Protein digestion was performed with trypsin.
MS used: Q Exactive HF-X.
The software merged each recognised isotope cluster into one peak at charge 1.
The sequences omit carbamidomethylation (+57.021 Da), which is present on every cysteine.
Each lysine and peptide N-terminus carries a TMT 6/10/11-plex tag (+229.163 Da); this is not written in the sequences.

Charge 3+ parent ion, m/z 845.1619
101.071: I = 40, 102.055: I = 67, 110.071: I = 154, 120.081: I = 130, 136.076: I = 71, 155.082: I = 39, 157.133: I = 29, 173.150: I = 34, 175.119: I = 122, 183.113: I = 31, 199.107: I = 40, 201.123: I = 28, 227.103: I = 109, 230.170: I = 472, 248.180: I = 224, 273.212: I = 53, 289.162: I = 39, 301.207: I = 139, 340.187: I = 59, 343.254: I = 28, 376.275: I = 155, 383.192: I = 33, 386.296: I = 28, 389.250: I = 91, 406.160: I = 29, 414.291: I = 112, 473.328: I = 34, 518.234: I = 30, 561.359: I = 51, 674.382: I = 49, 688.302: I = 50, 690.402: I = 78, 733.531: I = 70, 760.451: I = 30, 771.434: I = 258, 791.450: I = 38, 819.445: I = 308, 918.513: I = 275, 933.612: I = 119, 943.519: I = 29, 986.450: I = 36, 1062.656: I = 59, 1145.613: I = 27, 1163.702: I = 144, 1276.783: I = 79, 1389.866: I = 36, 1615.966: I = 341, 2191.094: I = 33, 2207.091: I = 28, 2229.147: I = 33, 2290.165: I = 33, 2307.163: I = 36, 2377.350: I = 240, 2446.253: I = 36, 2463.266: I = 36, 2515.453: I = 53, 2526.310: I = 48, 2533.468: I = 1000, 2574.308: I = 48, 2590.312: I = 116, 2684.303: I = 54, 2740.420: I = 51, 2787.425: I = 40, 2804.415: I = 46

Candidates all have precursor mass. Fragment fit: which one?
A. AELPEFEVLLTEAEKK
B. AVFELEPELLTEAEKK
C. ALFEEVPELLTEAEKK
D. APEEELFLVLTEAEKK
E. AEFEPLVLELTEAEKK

C. Series b and y, matched ions: 8 for A, 10 for B, 14 for C, 7 for D and 7 for E.

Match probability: 99%
Marked peaks:
y1+ 376.275
y2+ 733.531
y4+ 933.612
y5+ 1062.656
y6+ 1163.702
y7+ 1276.783
y8+ 1389.866
y10+ 1615.966
b1+ 301.207
b2+ 414.291
b3+ 561.359
b4+ 690.402
b5+ 819.445
b6+ 918.513
a1+ 273.212
a2+ 386.296
a5+ 791.450
prec+ 2533.468
internal PEL 340.187
internal FEE 406.160
imm E 102.055
imm F 120.081
intact tag 230.170